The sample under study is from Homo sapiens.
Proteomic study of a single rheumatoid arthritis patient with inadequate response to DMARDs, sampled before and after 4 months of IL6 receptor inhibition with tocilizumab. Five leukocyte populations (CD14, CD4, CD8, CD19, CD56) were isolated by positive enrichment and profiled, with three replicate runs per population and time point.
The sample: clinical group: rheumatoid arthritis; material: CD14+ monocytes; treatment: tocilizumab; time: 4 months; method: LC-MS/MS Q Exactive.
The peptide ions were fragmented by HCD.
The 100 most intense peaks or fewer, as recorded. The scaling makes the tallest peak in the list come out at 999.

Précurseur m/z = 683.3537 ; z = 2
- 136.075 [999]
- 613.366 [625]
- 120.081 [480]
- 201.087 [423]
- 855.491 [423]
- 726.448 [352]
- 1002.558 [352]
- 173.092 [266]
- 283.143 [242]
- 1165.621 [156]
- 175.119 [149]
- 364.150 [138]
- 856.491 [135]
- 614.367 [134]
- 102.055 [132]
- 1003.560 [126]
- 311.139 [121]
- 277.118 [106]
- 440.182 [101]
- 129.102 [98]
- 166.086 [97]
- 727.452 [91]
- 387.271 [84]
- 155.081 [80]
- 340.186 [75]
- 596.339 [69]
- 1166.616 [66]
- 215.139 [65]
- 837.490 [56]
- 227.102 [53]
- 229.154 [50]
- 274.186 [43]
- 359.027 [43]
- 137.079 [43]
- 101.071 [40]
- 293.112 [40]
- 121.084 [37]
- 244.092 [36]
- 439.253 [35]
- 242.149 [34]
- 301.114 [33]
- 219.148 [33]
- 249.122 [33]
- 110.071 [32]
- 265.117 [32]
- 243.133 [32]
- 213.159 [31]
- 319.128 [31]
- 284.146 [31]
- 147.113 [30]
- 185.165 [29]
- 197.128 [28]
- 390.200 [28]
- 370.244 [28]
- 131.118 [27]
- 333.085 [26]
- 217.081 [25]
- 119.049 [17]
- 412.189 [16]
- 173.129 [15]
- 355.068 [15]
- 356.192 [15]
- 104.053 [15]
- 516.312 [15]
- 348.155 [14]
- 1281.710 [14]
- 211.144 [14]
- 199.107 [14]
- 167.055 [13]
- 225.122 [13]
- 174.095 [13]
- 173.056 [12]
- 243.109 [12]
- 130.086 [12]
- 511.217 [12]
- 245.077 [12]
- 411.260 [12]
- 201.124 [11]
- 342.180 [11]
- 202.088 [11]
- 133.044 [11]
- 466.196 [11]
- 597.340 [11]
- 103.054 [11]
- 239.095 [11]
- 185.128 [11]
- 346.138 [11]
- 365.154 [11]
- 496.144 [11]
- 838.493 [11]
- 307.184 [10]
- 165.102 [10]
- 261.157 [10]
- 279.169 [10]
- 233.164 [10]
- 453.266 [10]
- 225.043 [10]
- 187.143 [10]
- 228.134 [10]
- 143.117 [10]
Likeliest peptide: AEYFELPELVR 99%
Molecular formula: C64H96N14O19 | Matched intensity: 85% | Bond coverage: 9 of 10 | Protein: BTB/POZ domain-containing protein KCTD12 (KCTD12, Q96CX2) | Residues: 117-127 | Organism: Homo sapiens | Observed mass: 1364.693 Da
Ions assigned: imm. E (102.055), imm. F (120.081), imm. F M+1 (121.084), imm. Y (136.075), imm. Y M+1 (137.079), a2 (173.092), a2 M+1 (174.095), y1 (175.119), internal LV-CO (185.165), internal PE-CO (199.107), b2 (201.087), b2 M+1 (202.088), internal LP (211.144), internal LV (213.159), internal EL-CO (215.139), internal EL-H2O (225.122), internal PE (227.102), internal EL (243.133), internal FE-CO (249.122), internal EY-CO (265.117), y2 (274.186), internal FE (277.118), internal YF-CO (283.143), internal YF-CO M+1 (284.146), internal EY (293.112), y5^2+ (307.184), internal YF (311.139), internal ELP (340.186), b3-H2O (346.138), b3 (364.150), b3 M+1 (365.154), y3-NH3 (370.244), y3 (387.271), internal FEL (390.200), internal PELV (439.253), internal EYF (440.182), internal LPEL (453.266), b4 (511.217), y4 (516.312), y5-NH3 (596.339), y5-NH3 M+1 (597.340), y5 (613.366), y5 M+1 (614.367), y6 (726.448), y6 M+1 (727.452), y7 (855.491), y7 M+1 (856.491), y8 (1002.558), y8 M+1 (1003.560), y9 (1165.621), y9 M+1 (1166.616)